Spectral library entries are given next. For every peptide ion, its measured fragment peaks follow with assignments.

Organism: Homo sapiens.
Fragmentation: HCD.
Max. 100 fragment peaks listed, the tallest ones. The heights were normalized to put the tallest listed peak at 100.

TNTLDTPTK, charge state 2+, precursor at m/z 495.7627
181.061 | 4
181.095 | 2 "int(TP-H2O)"
183.077 | 2
183.112 | 3
185.164 | 3
187.144 | 5 "int(TL-CO)"
188.103 | 5 "a2"
189.087 | 18 "int(DT-CO)"
197.128 | 5 "int(TL-H2O)"
198.089 | 4 "b2-H2O"
199.071 | 23 "b2-NH3"
199.108 | 3 "int(TP)"
201.088 | 3
201.124 | 19 "int(LD-CO)"
215.140 | 4 "int(TL)"
216.098 | 48 "b2"
217.082 | 16 "int(DT)"
217.118 | 2
218.151 | 2
228.169 | 2
229.119 | 10 "int(LD)"
230.147 | 2 "y2-H2O"
230.918 | 3
240.096 | 2
241.082 | 2
247.931 | 2
248.160 | 5 "y2"
256.093 | 10
258.145 | 3
273.119 | 2
299.136 | 10 "b3-H2O"
304.161 | 17
317.146 | 13 "b3"
323.168 | 2
327.203 | 2 "y3-H2O"
327.690 | 3
341.182 | 8
343.125 | 2
345.213 | 57 "y3"
351.166 | 3
367.198 | 11
369.175 | 3
370.134 | 4
373.179 | 3
375.221 | 2
379.208 | 5 "y7-H2O++"
385.207 | 10
388.145 | 12
397.949 | 3
402.233 | 4
413.207 | 3 "b4-NH3"
413.716 | 3
416.915 | 2
421.205 | 5
421.716 | 2
427.710 | 2
428.252 | 4 "y4-H2O"
433.205 | 4
436.229 | 26 "y8-H2O++"
436.724 | 10 "y8-NH3++"
446.262 | 46 "y4"
456.225 | 9
464.232 | 3
466.195 | 3
469.235 | 3
477.001 | 3
478.246 | 14
478.741 | 3
486.756 | 18 "prec-H2O++"
487.250 | 5 "prec-NH3++"
489.244 | 9
490.225 | 74
501.232 | 3
503.281 | 5
543.276 | 10 "y5-H2O"
561.287 | 62 "y5"
603.313 | 25
604.307 | 3
674.374 | 47 "y6"
675.366 | 10
689.382 | 5
700.348 | 4
717.353 | 17
718.344 | 3
743.340 | 3
757.409 | 11 "y7-H2O"
761.369 | 27
774.373 | 60
775.419 | 100 "y7"
779.353 | 9
800.414 | 3
818.437 | 14
819.420 | 3
871.452 | 4 "y8-H2O"
872.430 | 13 "y8-NH3"
877.417 | 4
886.399 | 5
889.460 | 14 "y8"
890.415 | 9
891.405 | 4
Match confidence: confident

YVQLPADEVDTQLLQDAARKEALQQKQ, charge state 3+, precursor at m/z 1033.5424
129.102 | 4
136.076 | 33 "immonium Y"
141.102 | 5 "int(PA-CO)"
169.098 | 5 "int(PA)"
196.144 | 7
197.128 | 7
214.155 | 23 "int(QL-CO)"
224.140 | 5
228.134 | 10 "int(VQ)"
235.144 | 58 "a2"
239.150 | 5
242.150 | 9 "int(QL)"
263.139 | 41 "b2"
275.171 | 8 "y2"
277.154 | 5
280.166 | 6
284.124 | 16 "int(PAD)"
341.219 | 5 "int(VQL)"
352.847 | 3
360.190 | 5
363.202 | 5 "a3"
369.214 | 5
373.186 | 3 "b3-H2O"
379.732 | 3
385.172 | 4
385.220 | 6 "y3-H2O"
386.203 | 5 "y3-NH3"
391.198 | 100 "b3"
401.505 | 3
403.230 | 6 "y3"
405.215 | 4
413.165 | 19 "int(PADE)"
435.488 | 3
458.222 | 3 "int(DTQL)"
484.241 | 4
504.282 | 10 "b4"
512.237 | 12 "int(PADEV)"
513.279 | 6 "y4-H2O"
514.260 | 3 "y4-NH3"
584.253 | 4
627.260 | 14 "int(PADEVD)"
632.698 | 3
636.203 | 4
660.743 | 3
710.300 | 4
715.416 | 5 "y6"
737.828 | 4
746.288 | 3
838.361 | 3
840.969 | 3
852.986 | 5
856.373 | 8
866.121 | 5
870.998 | 4
879.700 | 3
912.015 | 5
950.223 | 3
969.530 | 4
972.277 | 3
972.542 | 5 "y8"
985.049 | 13 "y17++"
1037.518 | 4
1042.551 | 11 "y18++"
1084.083 | 4
1092.101 | 8 "y19++"
1093.465 | 4
1098.074 | 8
1113.587 | 3
1120.715 | 3
1125.656 | 4
1148.105 | 4 "y20-NH3++"
1156.618 | 10 "y20++"
1161.095 | 3
1161.592 | 11
1201.695 | 3
1214.132 | 6 "y21++"
1225.144 | 15
1241.656 | 3
1249.652 | 5 "y22++"
1270.722 | 10 "y11"
1281.165 | 4
1289.177 | 4 "y23-H2O++"
1289.657 | 16 "y23-NH3++"
1298.172 | 59 "y23++"
1314.004 | 4
1338.206 | 4
1354.723 | 7 "y24++"
1385.764 | 8 "y12"
1410.749 | 7
1481.335 | 3
1496.807 | 4 "y13-NH3"
1513.801 | 10 "y13"
1626.903 | 11 "y14"
1701.967 | 3
1744.662 | 4
1746.316 | 4
1872.243 | 4
1880.929 | 4
1907.113 | 3
1970.114 | 5
Match confidence: confident

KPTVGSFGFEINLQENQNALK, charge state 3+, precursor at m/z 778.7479
102.054 | 16 "immonium E"
120.081 | 60 "immonium F"
129.102 | 17 "y1-H2O"
129.393 | 5
130.065 | 10
136.076 | 7
138.651 | 5
142.429 | 5
143.118 | 5
147.113 | 22 "y1"
159.092 | 12
170.227 | 5
175.118 | 8
177.102 | 5 "int(FG-CO)"
195.071 | 5
199.144 | 5
199.181 | 10
200.139 | 14 "int(IN-CO)"
201.124 | 6 "int(TV)"
201.534 | 5
205.096 | 8 "int(FG)"
218.150 | 7
221.128 | 13
225.122 | 6
225.436 | 5
227.175 | 6
228.134 | 17 "int(IN)"
242.150 | 11 "b5++"
249.161 | 10
251.193 | 5
253.310 | 7
254.155 | 6
260.197 | 8 "y2"
277.117 | 7 "int(FE)"
301.659 | 5
331.237 | 11 "y3"
338.977 | 6
341.218 | 6 "int(INL)"
342.818 | 5
356.414 | 6
377.793 | 6
445.279 | 15 "y4"
463.735 | 5 "y8-H2O++"
473.257 | 6
498.298 | 5
516.764 | 9 "b10-H2O++"
525.766 | 27 "b10++"
541.204 | 6
557.232 | 9
570.331 | 9 "b6"
573.330 | 10 "y5"
576.500 | 6
593.562 | 5
637.357 | 6
639.336 | 6 "b12++"
669.304 | 10
669.487 | 6
686.877 | 7 "b13-H2O++"
687.378 | 26 "y6"
695.877 | 9 "b13++"
696.359 | 14
717.398 | 6 "b7"
760.418 | 6
774.413 | 30 "b8"
774.999 | 6
794.361 | 7
799.413 | 12
816.421 | 51 "y7"
826.411 | 7
845.335 | 5
904.470 | 6 "b9-NH3"
921.487 | 33 "b9"
922.504 | 11
927.466 | 22 "y8-NH3"
944.483 | 65 "y8"
1022.553 | 9
1026.134 | 6
1032.542 | 9
1040.565 | 6
1044.042 | 9
1050.526 | 100 "b10"
1057.571 | 26 "y9"
1163.639 | 17
1171.611 | 27 "y10"
1172.639 | 17
1182.600 | 6
1277.653 | 27 "b12"
1278.675 | 16
1390.765 | 9
1561.466 | 6
1879.832 | 6
1988.373 | 6
Match confidence: fairly confident